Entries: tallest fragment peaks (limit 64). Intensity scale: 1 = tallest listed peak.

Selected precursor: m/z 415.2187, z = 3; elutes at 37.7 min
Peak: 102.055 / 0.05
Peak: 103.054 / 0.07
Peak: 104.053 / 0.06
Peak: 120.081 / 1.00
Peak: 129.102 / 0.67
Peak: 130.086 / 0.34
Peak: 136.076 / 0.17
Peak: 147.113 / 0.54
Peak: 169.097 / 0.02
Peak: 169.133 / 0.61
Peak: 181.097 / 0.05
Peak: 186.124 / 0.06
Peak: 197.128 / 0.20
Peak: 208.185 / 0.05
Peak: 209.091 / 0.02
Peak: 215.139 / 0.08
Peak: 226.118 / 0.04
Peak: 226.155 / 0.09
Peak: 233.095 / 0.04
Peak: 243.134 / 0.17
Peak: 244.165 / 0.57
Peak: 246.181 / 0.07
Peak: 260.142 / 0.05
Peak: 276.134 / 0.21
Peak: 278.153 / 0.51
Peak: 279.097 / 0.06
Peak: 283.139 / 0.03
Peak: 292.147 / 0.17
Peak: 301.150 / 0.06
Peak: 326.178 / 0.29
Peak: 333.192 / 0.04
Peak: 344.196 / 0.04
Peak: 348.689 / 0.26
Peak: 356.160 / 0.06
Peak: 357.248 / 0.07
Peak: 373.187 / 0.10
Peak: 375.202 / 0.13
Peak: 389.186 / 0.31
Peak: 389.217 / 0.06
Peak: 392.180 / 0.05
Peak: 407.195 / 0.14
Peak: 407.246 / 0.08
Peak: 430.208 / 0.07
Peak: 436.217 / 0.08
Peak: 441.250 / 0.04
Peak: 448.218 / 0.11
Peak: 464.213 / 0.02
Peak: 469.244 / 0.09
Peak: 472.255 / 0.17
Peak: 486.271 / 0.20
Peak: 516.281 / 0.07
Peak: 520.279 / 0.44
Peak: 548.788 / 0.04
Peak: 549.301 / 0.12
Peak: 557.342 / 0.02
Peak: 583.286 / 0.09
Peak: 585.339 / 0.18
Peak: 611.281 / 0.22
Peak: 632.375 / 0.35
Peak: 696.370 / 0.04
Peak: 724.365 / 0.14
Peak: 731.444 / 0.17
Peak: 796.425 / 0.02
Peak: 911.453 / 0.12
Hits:
1. FGKDYLLEMK (confident)
Modifications: none
Chemical formula: C58H90N12O16S
Precursor error: +1.9 ppm
Explained intensity: 54%
Cleavages seen: 8 of 9
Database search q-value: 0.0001
Measured neutral mass: 1242.634 Da
Residues the ladder does not order: G2-K3
Labelled peaks: 102.055 (imm. E); 104.053 (imm. M); 120.081 (imm. F); 129.102 (y1-H2O); 130.086 (y1-NH3); 136.076 (imm. Y); 147.113 (y1); 186.124 (internal GK); 215.139 (internal LE-CO); 243.134 (internal LE); 260.142 (y2-H2O); 278.153 (y2); 279.097 (internal DY); 301.150 (internal GKD); 333.192 (b3); 389.186 (y3-H2O); 392.180 (internal DYL); 407.195 (y3); 430.208 (b4-H2O); 448.218 (b4); 464.213 (internal GKDY); 520.279 (y4); 548.788 (y9++); 583.286 (a5); 611.281 (b5); 696.370 (a6); 724.365 (b6); 796.425 (y6); 911.453 (y7)

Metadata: The sample derives from Homo sapiens. Experimental condition: material: right atrium biopsy; clinical group: mitral valve regurgitation; fraction: 10. Proteins were subjected to digestion with trypsin. Acquisition details: instrument Q Exactive, fragmentation HCD.